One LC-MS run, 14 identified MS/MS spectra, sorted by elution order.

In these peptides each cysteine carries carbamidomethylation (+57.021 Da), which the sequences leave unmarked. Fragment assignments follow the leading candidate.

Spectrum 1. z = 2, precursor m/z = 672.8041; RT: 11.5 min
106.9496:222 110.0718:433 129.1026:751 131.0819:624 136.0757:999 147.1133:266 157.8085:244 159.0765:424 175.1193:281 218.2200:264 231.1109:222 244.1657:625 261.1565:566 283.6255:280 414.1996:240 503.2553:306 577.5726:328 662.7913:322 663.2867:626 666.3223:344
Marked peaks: 147.11 [y1 +K] | 261.16 [y2 +N] | 503.26 [y4 +NQ] | 666.32 [y5 +Y] | 159.08 [b2 +SA] | 129.10 [y1-18] | 131.08 [a2] | 136.08 [Y immonium]
Call: SAGGYNQYNQNK with an M+1 precursor (probable, 90%)
Molecular formula: C56H82N18O21
Matched intensity: 51%
Observed mass: 1343.594 Da (M+1 peak)
Stretches of unproven order: S1-A2, G3-Q7, N9-Q10

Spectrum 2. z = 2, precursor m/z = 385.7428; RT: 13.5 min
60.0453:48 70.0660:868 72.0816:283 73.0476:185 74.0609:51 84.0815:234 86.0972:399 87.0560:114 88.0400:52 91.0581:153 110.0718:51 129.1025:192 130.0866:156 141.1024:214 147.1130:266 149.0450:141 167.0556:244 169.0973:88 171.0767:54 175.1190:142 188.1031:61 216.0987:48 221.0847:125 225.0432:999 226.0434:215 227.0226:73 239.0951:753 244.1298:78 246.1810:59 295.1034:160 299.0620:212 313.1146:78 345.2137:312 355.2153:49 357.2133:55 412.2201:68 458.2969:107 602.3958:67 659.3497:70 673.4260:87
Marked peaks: 147.11 [y1 +K] | 246.18 [y2 +V] | 673.43 [y7] | 169.10 [b2 +PA] | 412.22 [b5 +SGV] | 129.10 [y1-18] | 130.09 [y1-17] | 141.10 [a2] | 216.10 [internal ASG] | 244.13 [internal SGV] | 357.21 [internal SGVL] | 60.05 [S immonium] | 70.07 [P immonium] | 72.08 [V immonium] | 84.08 [K-17 immonium] | 86.10 [L/I immonium]
Call: PASGVLVK (probable, 85%)
Molecular formula: C35H63N9O10
Matched intensity: 41%
Observed mass: 769.471 Da
Stretches of unproven order: S3-V5

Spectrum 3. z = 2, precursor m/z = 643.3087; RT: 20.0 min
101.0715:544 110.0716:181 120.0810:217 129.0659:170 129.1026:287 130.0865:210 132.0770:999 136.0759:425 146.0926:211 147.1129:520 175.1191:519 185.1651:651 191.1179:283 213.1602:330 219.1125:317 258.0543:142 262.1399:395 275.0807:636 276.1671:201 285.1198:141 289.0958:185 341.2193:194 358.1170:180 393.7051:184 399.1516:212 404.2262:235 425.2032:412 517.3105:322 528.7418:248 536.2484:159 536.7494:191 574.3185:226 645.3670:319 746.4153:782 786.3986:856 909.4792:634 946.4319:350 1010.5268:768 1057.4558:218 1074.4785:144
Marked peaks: 175.12 [y1 +R] | 276.17 [y2 +T] | 404.23 [y3 +Q] | 517.31 [y4 +L] | 645.37 [y5 +Q] | 746.42 [y6 +T] | 909.48 [y7 +Y] | 1010.53 [y8 +T] | 275.08 [b2 +NC] | 258.05 [b2-17] | 358.12 [b3-18] | 101.07 [Q immonium] | 136.08 [Y immonium]
Call: NCTYTQLQTR with an M+1 precursor (secure, 99%)
Molecular formula: C52H85N17O19S
Matched intensity: 40%
Observed mass: 1284.603 Da (M+1 peak)
Stretches of unproven order: N1-C2

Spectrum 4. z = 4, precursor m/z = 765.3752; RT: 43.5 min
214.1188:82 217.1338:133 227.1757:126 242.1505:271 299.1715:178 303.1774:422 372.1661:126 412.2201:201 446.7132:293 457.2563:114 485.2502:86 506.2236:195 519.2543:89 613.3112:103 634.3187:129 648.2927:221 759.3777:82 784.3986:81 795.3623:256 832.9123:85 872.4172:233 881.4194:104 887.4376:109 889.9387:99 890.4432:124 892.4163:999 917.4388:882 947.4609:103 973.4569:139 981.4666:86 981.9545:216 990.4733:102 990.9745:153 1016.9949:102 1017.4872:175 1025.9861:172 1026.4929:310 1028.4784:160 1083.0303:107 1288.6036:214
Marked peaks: 303.18 [y2 +QR] | 519.25 [y4 +TD] | 648.29 [y5 +E] | 795.36 [y6 +F] | 892.42 [y7 +P] | 446.71 [y7(2+)] | 214.12 [b2 +VN] | 881.42 [b8] | 759.38 [b14(2+)] | 832.91 [b15(2+) +F] | 889.94 [b16(2+) +N] | 990.47 [b18(2+) +NS] | 1025.99 [b19(2+) +A] | 981.47 [b18-18(2+)] | 981.95 [b18-17(2+)] | 1016.99 [b19-18(2+)] | 1017.49 [b19-17(2+)] | 242.15 [internal LQ] | 890.44 [b16(2+) 13C] | 990.97 [b18(2+) 13C] | 1026.49 [b19(2+) 13C]
Call: VNLQHSSDTRPPQGFNNSALPFETDQR with an M+3 precursor (probable, 85%)
Molecular formula: C130H199N41O45
Matched intensity: 56%
Observed mass: 3057.472 Da (M+3 peak)
Stretches of unproven order: V1-N2, L3-D8, T9-G14, N17-S18, T24-D25, Q26-R27

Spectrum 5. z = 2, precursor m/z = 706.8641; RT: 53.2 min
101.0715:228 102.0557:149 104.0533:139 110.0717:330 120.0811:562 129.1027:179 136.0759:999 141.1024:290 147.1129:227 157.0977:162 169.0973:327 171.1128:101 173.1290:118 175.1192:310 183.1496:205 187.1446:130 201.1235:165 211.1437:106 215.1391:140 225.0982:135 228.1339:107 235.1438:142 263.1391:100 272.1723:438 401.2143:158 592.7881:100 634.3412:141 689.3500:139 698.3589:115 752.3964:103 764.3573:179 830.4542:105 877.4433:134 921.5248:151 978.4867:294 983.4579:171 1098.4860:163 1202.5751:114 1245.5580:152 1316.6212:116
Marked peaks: 175.12 [y1 +R] | 272.17 [y2 +P] | 401.21 [y3 +E] | 764.36 [y6 +TFD] | 877.44 [y7 +I] | 978.49 [y8 +T] | 1202.58 [y10 +SH] | 211.14 [b2 +PL] | 592.79 [y10-18(2+)] | 183.15 [a2] | 102.06 [E immonium] | 110.07 [H immonium] | 120.08 [F immonium]
Call: PLSHTITFDEPR (secure, 99%)
Molecular formula: C63H97N17O20
Matched intensity: 38%
Observed mass: 1411.714 Da
Stretches of unproven order: P1-L2, S3-H4, T7-D9

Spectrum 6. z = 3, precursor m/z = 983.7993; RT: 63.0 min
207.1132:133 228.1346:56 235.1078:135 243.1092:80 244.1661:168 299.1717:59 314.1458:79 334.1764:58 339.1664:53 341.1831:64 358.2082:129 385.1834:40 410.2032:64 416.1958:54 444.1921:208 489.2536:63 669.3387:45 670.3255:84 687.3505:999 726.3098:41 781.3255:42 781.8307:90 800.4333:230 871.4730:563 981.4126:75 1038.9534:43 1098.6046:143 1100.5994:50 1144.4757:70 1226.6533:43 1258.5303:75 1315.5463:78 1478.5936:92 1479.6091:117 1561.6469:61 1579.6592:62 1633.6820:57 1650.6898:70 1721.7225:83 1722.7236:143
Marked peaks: 244.17 [y2 +PK] | 358.21 [y3 +N] | 489.25 [y4 +M] | 687.35 [y6 +PT] | 800.43 [y7 +I] | 871.47 [y8 +A] | 1098.60 [y10 +NI] | 1226.65 [y11 +Q] | 235.11 [b2 +YA] | 981.41 [b8] | 1144.48 [b9 +Y] | 1258.53 [b10 +N] | 1315.55 [b11 +G] | 1478.59 [b12 +Y] | 1579.66 [b13 +T] | 1650.69 [b14 +A] | 1721.72 [b15 +A] | 1038.95 [b18(2+) +QNI] | 341.18 [y3-17] | 669.34 [y6-18] | 670.33 [y6-17] | 1561.65 [b13-18] | 781.33 [b13-18(2+)] | 1633.68 [b14-17] | 207.11 [a2] | 228.13 [internal NI] | 243.11 [internal QN] | 299.17 [internal NIA] | 314.15 [internal AQN] | 385.18 [internal AAQN] | 444.19 [internal PTMN] | 781.83 [b13-18(2+) 13C] | 1479.61 [b12 13C] | 1722.72 [b15 13C]
Call: YAYDSIMHYNGYTAAQNIAIPTMNPK with an M+2 precursor (secure, 99%)
Molecular formula: C132H195N33O40S2
Matched intensity: 93%
Observed mass: 2948.376 Da (M+2 peak)
Stretches of unproven order: Y1-A2, Y3-H8, N17-I18, P21-T22, P25-K26

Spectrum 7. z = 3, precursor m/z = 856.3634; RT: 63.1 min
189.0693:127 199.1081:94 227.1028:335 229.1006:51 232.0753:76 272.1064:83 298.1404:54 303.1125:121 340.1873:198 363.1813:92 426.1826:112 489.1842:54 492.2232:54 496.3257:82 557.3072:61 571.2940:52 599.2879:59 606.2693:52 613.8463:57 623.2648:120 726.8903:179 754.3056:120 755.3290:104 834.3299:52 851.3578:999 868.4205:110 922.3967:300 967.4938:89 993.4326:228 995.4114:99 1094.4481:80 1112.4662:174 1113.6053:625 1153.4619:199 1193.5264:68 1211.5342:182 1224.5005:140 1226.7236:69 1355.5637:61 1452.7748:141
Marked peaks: 363.18 [y3 +MGR] | 492.22 [y4 +E] | 623.26 [y5 +M] | 754.31 [y6 +M] | 851.36 [y7 +P] | 426.18 [y7(2+)] | 922.40 [y8 +A] | 993.43 [y9 +A] | 1153.46 [y10 +C] | 1224.50 [y11 +A] | 1112.47 [b12] | 1211.53 [b13 +V] | 834.33 [y7-17] | 1094.45 [b12-18] | 1193.53 [b13-18] | 189.07 [internal MG] | 229.10 [internal PM] | 232.08 [internal AC] | 303.11 [internal ACA] | 489.18 [internal PMME]
Call: GGYGGGYAQDSVVMACAAPMMEMGR with an M+1 precursor (probable, 90%)
Molecular formula: C105H164N30O35S5
Matched intensity: 56%
Observed mass: 2566.068 Da (M+1 peak)
Stretches of unproven order: G1-V12, M23-R25

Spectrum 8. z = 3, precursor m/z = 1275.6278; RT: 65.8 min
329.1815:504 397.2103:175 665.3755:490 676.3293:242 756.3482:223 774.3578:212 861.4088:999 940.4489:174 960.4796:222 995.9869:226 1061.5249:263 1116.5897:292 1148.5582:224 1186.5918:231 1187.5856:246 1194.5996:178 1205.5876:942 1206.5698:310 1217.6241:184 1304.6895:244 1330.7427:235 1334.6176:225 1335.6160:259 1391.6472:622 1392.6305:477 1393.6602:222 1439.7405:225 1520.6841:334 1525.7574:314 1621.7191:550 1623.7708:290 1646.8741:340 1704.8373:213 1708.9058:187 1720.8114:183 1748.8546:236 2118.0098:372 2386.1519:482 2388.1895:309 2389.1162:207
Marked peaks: 676.33 [y6] | 861.41 [y8 +GQ] | 960.48 [y9 +V] | 1061.52 [y10 +T] | 1148.56 [y11 +S] | 1205.59 [y12 +G] | 1334.62 [y13 +E] | 1391.65 [y14 +G] | 1520.68 [y15 +E] | 1621.72 [y16 +T] | 1720.81 [y17 +V] | 2386.15 [y24] | 1525.76 [y30(2+)] | 329.18 [b3 +SQL] | 774.36 [b8] | 995.99 [b20(2+)] | 1187.59 [y12-18] | 756.35 [b8-18] | 397.21 [internal PADI] | 665.38 [internal PAIFHV] | 1335.62 [y13 13C]
Call: SQLADTSAPAIFHVPTAPADIVTEGEGSTVGQGSEIDR with an M+1 precursor (probable, 90%)
Molecular formula: C163H259N45O61
Matched intensity: 62%
Observed mass: 3823.862 Da (M+1 peak)
Stretches of unproven order: S1-L3, A4-A8, P9-V14, P15-D20, G31-Q32, G33-R38

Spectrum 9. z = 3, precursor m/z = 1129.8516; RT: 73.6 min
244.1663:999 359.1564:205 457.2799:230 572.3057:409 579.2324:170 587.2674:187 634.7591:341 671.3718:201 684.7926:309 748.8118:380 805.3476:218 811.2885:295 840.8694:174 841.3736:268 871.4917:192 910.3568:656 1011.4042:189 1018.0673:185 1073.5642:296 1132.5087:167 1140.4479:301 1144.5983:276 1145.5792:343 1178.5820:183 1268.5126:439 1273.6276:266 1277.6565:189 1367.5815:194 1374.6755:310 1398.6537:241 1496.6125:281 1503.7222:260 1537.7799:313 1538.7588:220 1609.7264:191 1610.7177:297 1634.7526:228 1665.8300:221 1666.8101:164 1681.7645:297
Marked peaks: 244.17 [y2 +PK] | 457.28 [y4 +NV] | 572.31 [y5 +D] | 671.37 [y6 +V] | 871.49 [y8 +SI] | 1073.56 [y10 +SD] | 1144.60 [y11 +A] | 1273.63 [y12 +E] | 1374.68 [y13 +T] | 1503.72 [y14 +E] | 1634.75 [y15 +M] | 811.29 [b7] | 910.36 [b8 +V] | 1011.40 [b9 +T] | 1140.45 [b10 +E] | 1268.51 [b11 +Q] | 634.76 [b11(2+)] | 1367.58 [b12 +V] | 1496.61 [b13 +E] | 748.81 [b13(2+)] | 1609.73 [b14 +L] | 805.35 [b14(2+)] | 840.87 [b15(2+) +A] | 359.16 [internal TEQ] | 841.37 [b15(2+) 13C] | 1610.72 [b14 13C]
Call: NHGEDEEVTEQVELAAMETEASDSIVDNVPK with an M+2 precursor (secure, 99%)
Molecular formula: C139H221N37O59S
Matched intensity: 72%
Observed mass: 3386.533 Da (M+2 peak)
Stretches of unproven order: N1-E7, S22-D23, S24-I25, N28-V29, P30-K31

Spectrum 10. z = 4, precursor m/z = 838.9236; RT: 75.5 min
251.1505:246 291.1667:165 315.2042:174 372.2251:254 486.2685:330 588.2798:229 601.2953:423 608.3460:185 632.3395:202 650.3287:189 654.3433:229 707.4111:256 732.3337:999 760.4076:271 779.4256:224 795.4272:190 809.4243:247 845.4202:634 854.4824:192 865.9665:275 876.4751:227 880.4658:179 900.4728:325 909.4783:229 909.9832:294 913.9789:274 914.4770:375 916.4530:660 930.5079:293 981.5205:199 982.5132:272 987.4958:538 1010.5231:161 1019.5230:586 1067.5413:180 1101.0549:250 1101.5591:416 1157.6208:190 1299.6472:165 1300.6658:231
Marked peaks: 315.20 [y3 +PAK] | 372.23 [y4 +G] | 486.27 [y5 +N] | 601.30 [y6 +D] | 732.33 [y7 +M] | 845.42 [y8 +I] | 916.45 [y9 +A] | 987.50 [y10 +A] | 809.42 [b7] | 880.47 [b8 +A] | 981.52 [b9 +T] | 865.97 [b16(2+)] | 909.48 [b17(2+) +S] | 1019.52 [b19(2+) +YG] | 1101.05 [b20(2+) +Y] | 900.47 [b17-18(2+)] | 982.51 [b18-17(2+)] | 1010.52 [b19-18(2+)] | 251.15 [internal HL] | 909.98 [b17(2+) 13C] | 1101.56 [b20(2+) 13C]
Call: NPHLFTVATLTGHEVLSYGYYAAIMDNGPAK with an M+2 precursor (secure, 99%)
Molecular formula: C153H228N38O45S
Matched intensity: 64%
Observed mass: 3351.665 Da (M+2 peak)
Stretches of unproven order: N1-V7, L10-L16, Y18-G19, P29-K31

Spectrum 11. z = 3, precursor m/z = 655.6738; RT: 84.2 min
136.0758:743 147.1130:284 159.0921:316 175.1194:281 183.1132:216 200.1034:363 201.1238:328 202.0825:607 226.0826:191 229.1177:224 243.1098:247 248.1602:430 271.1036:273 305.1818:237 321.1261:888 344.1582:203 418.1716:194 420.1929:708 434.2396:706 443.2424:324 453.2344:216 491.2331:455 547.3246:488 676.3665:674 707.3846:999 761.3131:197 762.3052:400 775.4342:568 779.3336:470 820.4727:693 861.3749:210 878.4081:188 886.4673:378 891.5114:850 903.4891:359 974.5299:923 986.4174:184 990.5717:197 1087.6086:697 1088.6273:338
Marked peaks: 147.11 [y1 +K] | 248.16 [y2 +T] | 434.24 [y3 +W] | 547.32 [y4 +L] | 676.37 [y5 +E] | 775.43 [y6 +V] | 903.49 [y7 +Q] | 974.53 [y8 +A] | 1087.61 [y9 +L] | 202.08 [b2 +SN] | 779.33 [b7] | 878.41 [b8 +V] | 886.47 [y7-17] | 443.24 [y7-18(2+)] | 271.10 [b3-18] | 418.17 [b4-18] | 761.31 [b7-18] | 762.31 [b7-17] | 861.37 [b8-17] | 200.10 [internal AQ] | 201.12 [internal VE-28] | 229.12 [internal VE] | 243.11 [internal NQ] | 344.16 [internal TNQ] | 159.09 [W immonium]
Call: SNSFTNQVLAQVELWTK (secure, 99%)
Molecular formula: C88H137N23O28
Matched intensity: 58%
Observed mass: 1964.000 Da
Stretches of unproven order: S1-N2, S3-Q7

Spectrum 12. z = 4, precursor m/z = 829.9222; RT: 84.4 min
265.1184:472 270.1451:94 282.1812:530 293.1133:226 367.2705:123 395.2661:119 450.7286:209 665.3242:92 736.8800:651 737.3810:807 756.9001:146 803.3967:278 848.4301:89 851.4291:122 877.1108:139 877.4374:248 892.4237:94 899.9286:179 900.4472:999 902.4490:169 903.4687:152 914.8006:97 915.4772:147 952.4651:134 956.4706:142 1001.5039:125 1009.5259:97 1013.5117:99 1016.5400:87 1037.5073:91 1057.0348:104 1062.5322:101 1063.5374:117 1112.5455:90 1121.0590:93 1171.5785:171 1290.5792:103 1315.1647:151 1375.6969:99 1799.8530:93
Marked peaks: 803.40 [y7] | 900.45 [y8 +P] | 450.73 [y8(2+)] | 1037.51 [y9 +H] | 899.93 [y15(2+)] | 956.47 [y16(2+) +I] | 1121.06 [y19(2+) +ETV] | 1171.58 [y20(2+) +T] | 1315.16 [y23(2+) +SSL] | 877.11 [y23(3+)] | 914.80 [y24(3+) +I] | 293.11 [b2 +YE] | 665.32 [y11-18(2+)] | 1112.55 [y19-17(2+)] | 265.12 [a2] | 282.18 [internal PAL] | 395.27 [internal PALI] | 877.44 [y23(3+) 13C]
Call: YEPALISSLTETVIHSNLFYHPPPTMTEK with an M+1 precursor (probable, 90%)
Molecular formula: C152H231N35O46S
Matched intensity: 54%
Observed mass: 3315.660 Da (M+1 peak)
Stretches of unproven order: Y1-E2, P3-L5, S7-L9, E11-V13, H15-Y20, P23-K29

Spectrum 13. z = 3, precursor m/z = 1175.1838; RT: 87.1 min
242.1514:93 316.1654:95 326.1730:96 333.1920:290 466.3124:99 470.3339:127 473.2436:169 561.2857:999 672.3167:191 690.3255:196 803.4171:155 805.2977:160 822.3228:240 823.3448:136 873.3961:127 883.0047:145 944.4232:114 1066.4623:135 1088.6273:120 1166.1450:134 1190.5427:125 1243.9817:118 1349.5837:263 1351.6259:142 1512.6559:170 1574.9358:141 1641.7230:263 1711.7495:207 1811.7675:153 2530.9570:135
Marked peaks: 333.19 [y2 +WK] | 561.29 [y4 +PM] | 690.33 [y5 +E] | 803.42 [y6 +I] | 1349.58 [y10] | 1512.66 [y11 +Y] | 1711.75 [y13 +AQ] | 822.32 [b7] | 1066.46 [b9 +PF] | 1811.77 [b16] | 316.17 [y2-17] | 672.32 [y5-18] | 805.30 [b7-17]
Call: QNSEEYAPFIDEGMTVAQYCEQEIEPMWK with an M+1 precursor (probable, 90%)
Molecular formula: C154H224N36O53S3
Matched intensity: 59%
Observed mass: 3522.530 Da (M+1 peak)
Stretches of unproven order: Q1-A7, P8-F9, I10-V16, A17-Q18, C20-E23, P26-M27, W28-K29

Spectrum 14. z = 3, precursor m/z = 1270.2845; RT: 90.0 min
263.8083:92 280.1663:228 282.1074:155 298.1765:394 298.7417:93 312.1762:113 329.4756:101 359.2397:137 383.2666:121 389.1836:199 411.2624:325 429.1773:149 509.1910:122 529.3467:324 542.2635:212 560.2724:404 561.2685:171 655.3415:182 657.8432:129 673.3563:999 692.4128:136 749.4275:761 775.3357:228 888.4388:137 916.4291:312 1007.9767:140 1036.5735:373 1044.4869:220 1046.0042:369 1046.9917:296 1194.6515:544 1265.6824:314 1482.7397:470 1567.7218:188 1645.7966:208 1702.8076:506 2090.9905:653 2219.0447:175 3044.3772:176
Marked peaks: 359.24 [y3 +IAR] | 529.35 [y5 +GL] | 692.41 [y6 +Y] | 749.43 [y7 +G] | 1036.57 [y10 +STV] | 1194.65 [y12 +GT] | 1265.68 [y13 +A] | 1482.74 [y15 +GC] | 1702.81 [y17 +GY] | 2090.99 [y20 +PYQ] | 1046.00 [y20(2+)] | 2219.04 [y22 +GA] | 1567.72 [y31(2+)] | 560.27 [b5] | 673.36 [b6 +I] | 1645.80 [b16] | 429.18 [b4-18] | 542.26 [b5-18] | 655.34 [b6-18] | 280.17 [internal PSL-18] | 298.18 [internal PSL] | 389.18 [internal PYQ] | 411.26 [internal PSLI]
Call: FDPSLIPEMGSMGLLGAPYQGYGCAGTSTVGYGLIAR with an M+2 precursor (probable, 90%)
Molecular formula: C169H260N42O52S3
Matched intensity: 76%
Observed mass: 3807.832 Da (M+2 peak)
Stretches of unproven order: F1-L5, P7-L15, P18-Q20, G21-Y22, G23-C24, G26-T27, S28-V30, G33-L34, I35-R37

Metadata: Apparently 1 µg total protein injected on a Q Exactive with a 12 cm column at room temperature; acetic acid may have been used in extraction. Proteolytic enzyme: trypsin. Acquired with HCD fragmentation.